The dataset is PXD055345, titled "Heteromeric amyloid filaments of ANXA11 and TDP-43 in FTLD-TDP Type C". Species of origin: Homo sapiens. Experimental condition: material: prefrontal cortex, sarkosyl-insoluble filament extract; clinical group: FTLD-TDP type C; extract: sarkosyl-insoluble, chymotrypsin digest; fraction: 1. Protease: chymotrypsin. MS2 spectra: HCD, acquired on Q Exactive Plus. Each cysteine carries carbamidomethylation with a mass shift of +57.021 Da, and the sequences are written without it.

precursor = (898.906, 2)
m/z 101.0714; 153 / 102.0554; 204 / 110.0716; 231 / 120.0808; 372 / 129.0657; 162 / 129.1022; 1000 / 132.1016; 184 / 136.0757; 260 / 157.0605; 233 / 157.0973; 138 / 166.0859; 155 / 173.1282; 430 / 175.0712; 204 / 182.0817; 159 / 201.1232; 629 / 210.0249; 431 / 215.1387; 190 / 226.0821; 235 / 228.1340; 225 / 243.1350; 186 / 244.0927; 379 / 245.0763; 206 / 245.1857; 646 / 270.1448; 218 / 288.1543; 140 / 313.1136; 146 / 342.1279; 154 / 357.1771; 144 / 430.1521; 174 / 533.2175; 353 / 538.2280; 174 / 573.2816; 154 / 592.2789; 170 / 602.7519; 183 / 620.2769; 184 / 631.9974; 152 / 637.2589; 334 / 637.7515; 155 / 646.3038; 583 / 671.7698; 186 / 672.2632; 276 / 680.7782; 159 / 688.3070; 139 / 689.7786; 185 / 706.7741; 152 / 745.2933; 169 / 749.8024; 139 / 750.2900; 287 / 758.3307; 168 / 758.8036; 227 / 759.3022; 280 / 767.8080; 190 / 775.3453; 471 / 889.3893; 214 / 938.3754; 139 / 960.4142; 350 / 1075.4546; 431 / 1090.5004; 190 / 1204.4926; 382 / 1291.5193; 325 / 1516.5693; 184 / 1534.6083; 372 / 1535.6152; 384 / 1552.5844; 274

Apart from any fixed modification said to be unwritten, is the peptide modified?
Nope.

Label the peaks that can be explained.
y1+ +L 132.1016, y2+ +I 245.1857, b5+ 533.2175, b6+ +I 646.3038, b7+ +E 775.3453, b8+ +N 889.3893, b9+ +A 960.4142, b10+ +D 1075.4546, b10++ 538.2280, b11+ +E 1204.4926, b11++ 602.7519, b12+ +S 1291.5193, b13++ +S 689.7786, b12-H2O++ 637.2589, b12-NH3++ 637.7515, b13-H2O++ 680.7782, b15-H2O+ 1534.6083, b15-NH3+ 1535.6152, b15-H2O++ 767.8080, a2+ 175.0712, SSI-H2O internal 270.1448, SSI internal 288.1543, IEN internal 357.1771, E immonium 102.0554

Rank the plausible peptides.
SDKSDIENADESSSSIL
Estimated probability: 99%

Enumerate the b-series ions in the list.
b5, b6, b7, b8, b9, b10, b11, b12 and b13.